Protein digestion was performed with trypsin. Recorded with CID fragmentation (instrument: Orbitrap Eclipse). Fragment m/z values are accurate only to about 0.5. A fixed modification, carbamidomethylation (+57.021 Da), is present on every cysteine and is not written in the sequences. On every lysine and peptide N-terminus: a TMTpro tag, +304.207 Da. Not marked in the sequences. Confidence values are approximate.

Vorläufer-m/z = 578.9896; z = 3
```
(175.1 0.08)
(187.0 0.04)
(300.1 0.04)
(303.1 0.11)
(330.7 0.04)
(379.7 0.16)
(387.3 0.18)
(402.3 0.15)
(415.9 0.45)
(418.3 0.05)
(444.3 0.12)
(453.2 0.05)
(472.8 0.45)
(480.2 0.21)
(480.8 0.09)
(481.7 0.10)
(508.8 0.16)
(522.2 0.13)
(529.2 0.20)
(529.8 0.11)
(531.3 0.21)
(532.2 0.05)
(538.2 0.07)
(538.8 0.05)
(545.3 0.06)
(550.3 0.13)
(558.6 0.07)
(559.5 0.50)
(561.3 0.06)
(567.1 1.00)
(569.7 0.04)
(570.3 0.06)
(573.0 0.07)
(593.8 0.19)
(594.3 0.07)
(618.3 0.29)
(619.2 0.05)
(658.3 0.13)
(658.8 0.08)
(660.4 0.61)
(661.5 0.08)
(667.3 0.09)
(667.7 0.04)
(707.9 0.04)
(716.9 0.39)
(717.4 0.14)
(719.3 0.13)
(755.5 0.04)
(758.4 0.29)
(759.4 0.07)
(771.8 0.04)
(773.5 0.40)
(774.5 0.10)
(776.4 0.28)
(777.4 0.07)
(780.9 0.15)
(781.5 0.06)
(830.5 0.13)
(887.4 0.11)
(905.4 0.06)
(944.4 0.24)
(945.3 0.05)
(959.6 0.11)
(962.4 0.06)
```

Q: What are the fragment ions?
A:
175.1 y_1
303.1 y_2
379.7 y_7-H2O^2
402.3 y_3
415.9 b_5^2
418.3 b_1
444.3 y_8-H2O^2
453.2 y_8^2
472.8 y_9-H2O^2
480.2 b_6^2
481.7 y_9^2
508.8 b_7^2
529.2 y_10-H2O^2
531.3 y_4
532.2 y_4+i
538.2 y_10^2
550.3 b_8-H2O^2
559.5 b_8^2
593.8 b_9-H2O^2 or y_11-H2O^2
618.3 y_5
619.2 y_5+i
658.3 b_10-H2O^2
660.4 b_3
661.5 b_3+i
667.3 b_10^2
707.9 b_11-H2O^2
716.9 b_11^2
719.3 y_6
755.5 b_4-H2O
758.4 y_7-H2O
773.5 b_4
774.5 b_4+i
776.4 y_7
777.4 y_7+i
780.9 b_12^2
830.5 b_5
887.4 y_8-H2O
905.4 y_8
944.4 y_9-H2O
945.3 y_9-H2O+i
959.6 b_6
962.4 y_9

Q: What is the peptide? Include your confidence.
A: ILEIGEGTSEVQR 99%